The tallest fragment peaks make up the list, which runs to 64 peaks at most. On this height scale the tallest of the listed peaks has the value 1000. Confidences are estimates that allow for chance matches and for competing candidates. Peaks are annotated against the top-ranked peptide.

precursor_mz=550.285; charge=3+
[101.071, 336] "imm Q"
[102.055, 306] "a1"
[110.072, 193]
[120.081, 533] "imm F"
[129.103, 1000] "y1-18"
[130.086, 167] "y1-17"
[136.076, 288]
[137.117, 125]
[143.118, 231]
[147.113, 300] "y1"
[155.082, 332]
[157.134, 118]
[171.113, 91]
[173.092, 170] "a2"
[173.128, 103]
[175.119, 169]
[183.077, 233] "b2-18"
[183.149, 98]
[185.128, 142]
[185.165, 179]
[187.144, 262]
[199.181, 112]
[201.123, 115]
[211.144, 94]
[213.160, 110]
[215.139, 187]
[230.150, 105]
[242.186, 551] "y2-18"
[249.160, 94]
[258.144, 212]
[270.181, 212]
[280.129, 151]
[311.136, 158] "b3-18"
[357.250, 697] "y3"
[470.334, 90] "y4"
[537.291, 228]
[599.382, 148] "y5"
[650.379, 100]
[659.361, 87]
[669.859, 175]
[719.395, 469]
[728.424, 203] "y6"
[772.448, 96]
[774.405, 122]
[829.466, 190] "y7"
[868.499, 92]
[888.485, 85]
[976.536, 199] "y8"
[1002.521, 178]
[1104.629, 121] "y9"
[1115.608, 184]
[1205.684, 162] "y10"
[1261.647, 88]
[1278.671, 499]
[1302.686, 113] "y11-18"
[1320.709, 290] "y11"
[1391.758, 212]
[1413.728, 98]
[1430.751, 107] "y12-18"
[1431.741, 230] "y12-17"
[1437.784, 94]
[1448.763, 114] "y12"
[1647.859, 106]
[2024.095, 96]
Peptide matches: {"EAQDTKFTEEIPLK": "secure"}
Explained intensity: 49%; Cleavages seen: 11 of 13; Source protein: Insulin-like growth factor 2 mRNA-binding protein 3 (IGF2BP3, Q5ZLP8); Protein's organism: Gallus gallus; Measured neutral mass: 1647.833 Da; Residues whose order the peaks leave open: E1-A2, P12-L13

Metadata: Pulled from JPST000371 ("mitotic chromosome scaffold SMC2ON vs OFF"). The sample material stems from Gallus gallus. Cleaved with trypsin. The instrument was LTQ Orbitrap Velos.